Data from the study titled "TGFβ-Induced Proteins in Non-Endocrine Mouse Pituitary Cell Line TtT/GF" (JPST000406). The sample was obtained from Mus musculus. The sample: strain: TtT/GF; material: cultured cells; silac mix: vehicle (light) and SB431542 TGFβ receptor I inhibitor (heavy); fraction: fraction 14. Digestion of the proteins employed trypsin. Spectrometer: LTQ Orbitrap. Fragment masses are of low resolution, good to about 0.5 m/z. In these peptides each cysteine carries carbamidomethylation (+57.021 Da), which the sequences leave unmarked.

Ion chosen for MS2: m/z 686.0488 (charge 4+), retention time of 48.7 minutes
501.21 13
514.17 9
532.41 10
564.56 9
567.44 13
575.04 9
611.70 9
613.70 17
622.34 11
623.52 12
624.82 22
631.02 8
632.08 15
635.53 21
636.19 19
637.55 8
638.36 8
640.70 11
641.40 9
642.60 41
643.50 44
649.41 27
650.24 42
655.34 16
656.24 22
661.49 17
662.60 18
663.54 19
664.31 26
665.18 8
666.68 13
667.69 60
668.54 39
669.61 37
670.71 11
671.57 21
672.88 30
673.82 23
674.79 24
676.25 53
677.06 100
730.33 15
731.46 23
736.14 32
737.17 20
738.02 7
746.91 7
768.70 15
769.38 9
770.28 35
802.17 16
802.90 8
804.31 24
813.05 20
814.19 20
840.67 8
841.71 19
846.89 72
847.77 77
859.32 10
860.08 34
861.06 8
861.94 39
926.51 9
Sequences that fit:
* AAGAAGGGGGEGGGGGGGAANPAGGDSAVAGDEER 0.60
* another sequence or form 0.40
Observed mass: 2740.166 Da
Peak annotations: 676.25 y6, 649.41 b20++, 847.77 b25++